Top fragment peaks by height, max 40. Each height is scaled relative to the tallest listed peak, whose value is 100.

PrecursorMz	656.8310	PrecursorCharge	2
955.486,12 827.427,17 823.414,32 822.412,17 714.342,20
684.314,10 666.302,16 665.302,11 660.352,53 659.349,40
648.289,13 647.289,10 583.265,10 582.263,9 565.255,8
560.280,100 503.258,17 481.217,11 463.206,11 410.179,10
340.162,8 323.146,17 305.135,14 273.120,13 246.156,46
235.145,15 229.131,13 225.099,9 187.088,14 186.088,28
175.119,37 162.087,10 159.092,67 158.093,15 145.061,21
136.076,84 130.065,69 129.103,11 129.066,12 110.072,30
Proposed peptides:
#1 GATQQILD(-h2o)EAER [25%]
#2 GATQQILDE(-h2o)AER [5%]
#3 GATQQILDEAE(-h2o)R [5%]
Localization is not certain.
Fragment annotation for the first candidate:
m/z 175.119: y1 +R
m/z 714.342: y6
m/z 827.427: y7 +I
m/z 955.486: y8 +Q
m/z 129.066: b2 +GA
m/z 158.093: y1-NH3
m/z 340.162: b4-H2O

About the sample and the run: Sample: Homo sapiens. Conditions of this sample: strain: HEK293T; material: cells; treatment: bait: NME4. Protein cleavage by trypsin. Fragmentation: HCD; instrument: Q Exactive HF.